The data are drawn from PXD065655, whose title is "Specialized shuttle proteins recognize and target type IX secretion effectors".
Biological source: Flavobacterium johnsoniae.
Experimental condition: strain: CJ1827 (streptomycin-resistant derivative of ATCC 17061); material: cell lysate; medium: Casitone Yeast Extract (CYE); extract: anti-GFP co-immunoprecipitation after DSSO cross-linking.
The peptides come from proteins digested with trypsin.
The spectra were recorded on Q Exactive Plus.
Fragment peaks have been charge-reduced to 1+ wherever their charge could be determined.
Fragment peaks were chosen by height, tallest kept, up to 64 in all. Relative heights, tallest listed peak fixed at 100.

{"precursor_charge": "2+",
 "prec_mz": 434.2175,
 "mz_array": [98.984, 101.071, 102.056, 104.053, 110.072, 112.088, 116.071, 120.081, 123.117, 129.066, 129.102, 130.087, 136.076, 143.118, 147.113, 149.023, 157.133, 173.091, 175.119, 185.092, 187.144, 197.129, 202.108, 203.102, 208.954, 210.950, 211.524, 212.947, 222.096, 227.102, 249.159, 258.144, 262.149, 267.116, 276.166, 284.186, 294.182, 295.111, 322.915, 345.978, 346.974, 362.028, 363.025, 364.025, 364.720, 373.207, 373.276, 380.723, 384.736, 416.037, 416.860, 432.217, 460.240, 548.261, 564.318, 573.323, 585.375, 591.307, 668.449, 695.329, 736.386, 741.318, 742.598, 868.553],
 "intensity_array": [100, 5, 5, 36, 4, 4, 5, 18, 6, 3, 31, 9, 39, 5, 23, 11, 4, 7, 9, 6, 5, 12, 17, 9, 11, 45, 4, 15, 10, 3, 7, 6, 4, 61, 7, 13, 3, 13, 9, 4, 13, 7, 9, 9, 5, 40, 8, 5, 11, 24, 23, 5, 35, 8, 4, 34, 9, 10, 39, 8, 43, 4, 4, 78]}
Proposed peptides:
1. MYISPEK (99%)
PTMs: none; Calculated monoisotopic mass: 866.4208 Da; Intensity explained: 37%; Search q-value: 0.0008; Source protein: PgPepO oligopeptidase peptidase family M13 (Fjoh_0959, A5FLC8); Position in protein: 687-693; Organism: Flavobacterium johnsoniae; Observed mass: 866.420 Da; Residues whose order the peaks leave open: P5-E6
Labelled peaks:
267.116 a2
736.386 y6
373.207 y3
136.076 Imm-Y
104.053 Imm-M
460.240 y4
573.323 y5
129.102 y1-H2O
147.113 y1
295.111 b2
130.087 y1-NH3
258.144 y2-H2O
102.056 Imm-E